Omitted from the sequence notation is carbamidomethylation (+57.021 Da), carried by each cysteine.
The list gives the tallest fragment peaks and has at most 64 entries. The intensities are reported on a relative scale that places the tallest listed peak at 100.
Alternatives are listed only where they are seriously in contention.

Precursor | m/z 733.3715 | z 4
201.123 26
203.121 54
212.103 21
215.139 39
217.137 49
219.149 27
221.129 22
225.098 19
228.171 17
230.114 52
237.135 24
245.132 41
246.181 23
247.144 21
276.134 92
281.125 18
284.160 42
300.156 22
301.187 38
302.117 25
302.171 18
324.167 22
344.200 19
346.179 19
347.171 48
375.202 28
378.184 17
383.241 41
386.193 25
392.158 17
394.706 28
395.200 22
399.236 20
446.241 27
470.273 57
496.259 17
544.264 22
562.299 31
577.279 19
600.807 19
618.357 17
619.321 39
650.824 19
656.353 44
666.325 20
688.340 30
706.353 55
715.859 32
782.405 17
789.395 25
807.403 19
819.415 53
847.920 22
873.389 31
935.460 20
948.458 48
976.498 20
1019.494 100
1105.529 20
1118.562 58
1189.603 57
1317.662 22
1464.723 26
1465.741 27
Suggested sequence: KVGGGYGSTQSTIMVFQAVAEYWSHVK
Confidence: confident, 99%
PTMs: none; Elemental formula: C133H200N34O39S; Precursor error: +4.6 ppm; Matched intensity: 76%; Bond coverage: 20 of 26; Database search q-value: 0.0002
Peak annotations:
201.123 26 unknown
203.121 54 unknown
212.103 21 int(TQ-H2O)
215.139 39 int(TI)
217.137 49 int(IM-CO)
219.149 27 int(VF-CO)
221.129 22 unknown
225.098 19 int(SH)
228.171 17 b2
230.114 52 int(TQ)
237.135 24 int(HV)
245.132 41 int(IM)
246.181 23 y2
247.144 21 int(VF)
276.134 92 int(FQ)
281.125 18 unknown
284.160 42 int(STI-H2O)
300.156 22 int(VAE)
301.187 38 unknown
302.117 25 unknown
302.171 18 int(STI)
324.167 22 int(SHV)
344.200 19 int(IMV)
346.179 19 int(TIM)
347.171 48 int(FQA)
375.202 28 int(VFQ)
378.184 17 int(MVF)
383.241 41 y3
386.193 25 unknown
392.158 17 unknown
394.706 28 unknown
395.200 22 b9-H2O++
399.236 20 b5
446.241 27 int(VFQA)
470.273 57 y4
496.259 17 unknown
544.264 22 unknown
562.299 31 b6
577.279 19 unknown
600.807 19 unknown
618.357 17 unknown
619.321 39 b7
650.824 19 y11-NH3++
656.353 44 y5
666.325 20 unknown
688.340 30 b8-H2O
706.353 55 b8
715.859 32 unknown
782.405 17 y13++
789.395 25 b9-H2O
807.403 19 b9
819.415 53 y6
847.920 22 y14++
873.389 31 unknown
935.460 20 b10
948.458 48 y7
976.498 20 unknown
1019.494 100 y8
1105.529 20 b12-H2O
1118.562 58 y9
1189.603 57 y10
1317.662 22 y11
1464.723 26 y12
1465.741 27 unknown

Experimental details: The protease used was trypsin. Data were collected with HCD fragmentation on Q Exactive.